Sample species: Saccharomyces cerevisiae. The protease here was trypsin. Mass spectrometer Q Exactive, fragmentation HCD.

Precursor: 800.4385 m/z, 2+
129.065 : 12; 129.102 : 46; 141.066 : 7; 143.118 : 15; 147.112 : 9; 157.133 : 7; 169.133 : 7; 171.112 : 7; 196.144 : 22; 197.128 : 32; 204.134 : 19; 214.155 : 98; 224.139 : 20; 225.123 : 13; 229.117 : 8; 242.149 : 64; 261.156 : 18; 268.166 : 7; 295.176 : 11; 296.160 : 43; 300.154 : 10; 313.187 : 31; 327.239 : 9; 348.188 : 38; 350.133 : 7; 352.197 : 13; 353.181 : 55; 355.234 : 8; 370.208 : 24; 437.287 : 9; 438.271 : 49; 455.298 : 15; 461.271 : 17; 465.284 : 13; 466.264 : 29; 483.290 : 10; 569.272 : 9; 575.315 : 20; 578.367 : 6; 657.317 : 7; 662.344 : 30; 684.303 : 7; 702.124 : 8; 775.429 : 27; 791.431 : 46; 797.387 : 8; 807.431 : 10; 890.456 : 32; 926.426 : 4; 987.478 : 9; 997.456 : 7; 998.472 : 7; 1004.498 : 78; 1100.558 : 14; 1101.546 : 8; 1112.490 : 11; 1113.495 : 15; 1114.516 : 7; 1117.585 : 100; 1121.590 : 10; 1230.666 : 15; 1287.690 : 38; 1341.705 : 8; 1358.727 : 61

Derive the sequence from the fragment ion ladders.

The uncharged mass of the precursor at m/z 800.4385 (2+) is 1598.862 Da.

y fragments, read from the C-terminus, starting with one water and one proton (19.018):
y1 147.112: +128.094 = K
y2 261.156: +114.044 = N
y3 348.188: +87.032 = S
y4 461.271: +113.083 = L/I
y5 575.315: +114.044 = N
y6 662.344: +87.029 = S
y7 775.429: +113.085 = L/I
y8 890.456: +115.027 = D
y9 1004.498: +114.042 = N
y10 1117.585: +113.087 = L/I
y11 1230.666: +113.081 = L/I
y12 1287.690: +57.024 = G
y13 1358.727: +71.037 = A
Gap between the last y ion and the whole peptide (MH+): 241.14 = a gap that fits L/I + Q (order open)

b ions in order from the N-terminus, measured from a proton (1.007):
b2 242.149: +241.142 = a gap that fits L/I + Q (order open)
b3 313.187: +71.038 = A
b4 370.208: +57.021 = G
b5 483.290: +113.082 = L/I

Sequence with mass gaps: {241.142}AGLLNDLSNLSNK. L = Leu or Ile.

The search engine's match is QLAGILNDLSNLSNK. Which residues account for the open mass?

241.142 Da is QL, whose residues add up to 241.143.
The whole peptide comes to 1598.863 Da, against 1598.862 measured.

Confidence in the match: 99%
Ion assignments: y10 = 1117.59, a2 = 214.16, y9 = 1004.50, b2 = 242.15, y13 = 1358.73, b4-NH3 = 353.18, y1-H2O = 129.10, precursor-H2O++ = 791.43, b3-NH3 = 296.16, y3 = 348.19, y12 = 1287.69, y8 = 890.46, b3 = 313.19, y6 = 662.34, b5-NH3 = 466.26, y7 = 775.43, b4 = 370.21, b2-H2O = 224.14, y5 = 575.32, y2 = 261.16, y4 = 461.27, internal-GI-CO = 143.12, a5 = 455.30, y11 = 1230.67, y10-NH3 = 1100.56, b4-H2O = 352.20, b5-H2O = 465.28, b2-NH3 = 225.12, internal-AG = 129.07, b3-H2O = 295.18, b11-H2O = 1121.59, b8-H2O = 807.43, b5 = 483.29, y1 = 147.11, y9-NH3 = 987.48, y13-NH3 = 1341.71, internal-DL = 229.12, internal-LAGI = 355.23, internal-GI = 171.11, b6-H2O = 578.37
Likely co-fragmented peptide: EKNNTPTSVEALDAELDAYMKG/3 at m/z 799.38, with y2 = 204.13, y5 = 569.27, y6 = 684.30, y7 = 797.39, y8 = 926.43, y10 = 1112.49